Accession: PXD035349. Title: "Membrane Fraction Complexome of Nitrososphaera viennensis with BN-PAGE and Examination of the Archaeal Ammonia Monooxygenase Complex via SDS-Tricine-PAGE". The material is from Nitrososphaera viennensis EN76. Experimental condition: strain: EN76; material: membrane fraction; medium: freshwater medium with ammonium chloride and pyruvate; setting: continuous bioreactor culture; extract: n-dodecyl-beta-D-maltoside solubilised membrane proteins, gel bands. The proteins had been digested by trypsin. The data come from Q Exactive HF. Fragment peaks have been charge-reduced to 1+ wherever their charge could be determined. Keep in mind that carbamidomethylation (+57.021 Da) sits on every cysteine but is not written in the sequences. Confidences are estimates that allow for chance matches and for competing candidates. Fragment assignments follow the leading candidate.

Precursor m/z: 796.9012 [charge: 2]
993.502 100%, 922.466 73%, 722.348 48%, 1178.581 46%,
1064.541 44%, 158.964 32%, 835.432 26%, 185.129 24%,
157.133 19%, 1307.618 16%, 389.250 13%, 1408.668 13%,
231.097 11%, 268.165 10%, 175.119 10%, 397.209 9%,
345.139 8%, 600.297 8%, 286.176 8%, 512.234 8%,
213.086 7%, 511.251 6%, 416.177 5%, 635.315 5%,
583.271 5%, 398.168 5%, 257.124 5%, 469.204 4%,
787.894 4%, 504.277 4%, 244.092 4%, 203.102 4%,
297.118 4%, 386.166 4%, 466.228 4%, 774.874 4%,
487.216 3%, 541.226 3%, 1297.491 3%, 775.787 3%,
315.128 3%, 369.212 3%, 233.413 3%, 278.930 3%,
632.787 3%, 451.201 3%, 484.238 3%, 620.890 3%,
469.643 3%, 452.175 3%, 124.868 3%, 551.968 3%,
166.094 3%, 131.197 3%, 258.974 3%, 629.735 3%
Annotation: 175.12 [y1+] | 389.25 [y3+] | 504.28 [y4+] | 635.32 [y5+] | 722.35 [y6+] | 835.43 [y7+] | 922.47 [y8+] | 993.50 [y9+] | 1064.54 [y10+] | 1178.58 [y11+] | 1307.62 [y12+] | 1408.67 [y13+] | 185.13 [b2+] | 286.18 [b3+] | 600.30 [b6+] | 268.17 [b3-H2O+] | 397.21 [b4-H2O+] | 511.25 [b5-H2O+] | 512.23 [b5-NH3+] | 583.27 [b6-NH3+] | 157.13 [a2+] | 787.89 [prec-H2O++] | 203.10 [internal TE-CO] | 213.09 [internal TE-H2O] | 231.10 [internal TE] | 244.09 [internal EN] | 257.12 [internal NAA] | 297.12 [internal ENA-H2O] | 315.13 [internal ENA] | 345.14 [internal TEN] | 386.17 [internal ENAA] | 416.18 [internal TENA]
Candidates:
  ALTENAASLSMDLTR [almost certain, 99%]
Elemental formula: C65H113N19O25S
Calculated mass: 1591.7876 Da
Cleavages seen: 12 of 14
Source protein: A-type ATP synthase subunit I (atpI, A0A060HN12)
Position in protein: 141-155
Species: Nitrososphaera viennensis
Precursor neutral mass: 1591.788 Da
Order taken from the database: A1-L2, L13-T14